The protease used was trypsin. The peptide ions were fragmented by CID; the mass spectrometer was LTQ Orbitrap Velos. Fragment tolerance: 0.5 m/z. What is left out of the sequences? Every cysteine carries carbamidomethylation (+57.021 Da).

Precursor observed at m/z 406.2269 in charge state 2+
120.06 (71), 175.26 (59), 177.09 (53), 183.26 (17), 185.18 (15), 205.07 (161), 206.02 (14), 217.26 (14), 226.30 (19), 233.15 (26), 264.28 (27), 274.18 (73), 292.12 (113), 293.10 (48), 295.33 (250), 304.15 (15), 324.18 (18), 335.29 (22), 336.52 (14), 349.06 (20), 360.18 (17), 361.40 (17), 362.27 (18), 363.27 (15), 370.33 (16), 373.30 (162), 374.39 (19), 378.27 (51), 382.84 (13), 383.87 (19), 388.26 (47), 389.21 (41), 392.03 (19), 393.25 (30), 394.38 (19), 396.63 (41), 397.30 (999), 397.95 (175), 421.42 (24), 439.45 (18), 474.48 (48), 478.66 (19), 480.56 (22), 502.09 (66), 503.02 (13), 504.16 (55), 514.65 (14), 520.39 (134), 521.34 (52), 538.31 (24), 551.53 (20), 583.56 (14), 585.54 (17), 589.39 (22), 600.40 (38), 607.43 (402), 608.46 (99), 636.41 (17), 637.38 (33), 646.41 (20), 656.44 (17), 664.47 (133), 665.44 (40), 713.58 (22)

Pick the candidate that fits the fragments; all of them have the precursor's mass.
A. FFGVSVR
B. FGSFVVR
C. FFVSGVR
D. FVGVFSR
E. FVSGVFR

The answer is FGSFVVR, option B. How many b and y ions does each candidate match? 7 for A, 12 for B, 7 for C, 4 for D and 5 for E.

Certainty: 99%
Explained peaks:
- y(1), 175.26
- a(2), 177.09
- b(2), 205.07
- a(3), 264.28
- b(3), 292.12
- y(5)-H2O 2+, 295.33
- y(3), 373.30
- y(3) isotope, 374.39
- parent-H2O 2+, 397.30
- y(4), 520.39
- y(4) isotope, 521.34
- b(5), 538.31
- y(5)-H2O, 589.39
- y(5), 607.43
- y(5) isotope, 608.46
- b(6), 637.38
- y(6)-H2O, 646.41
- y(6), 664.47
- y(6) isotope, 665.44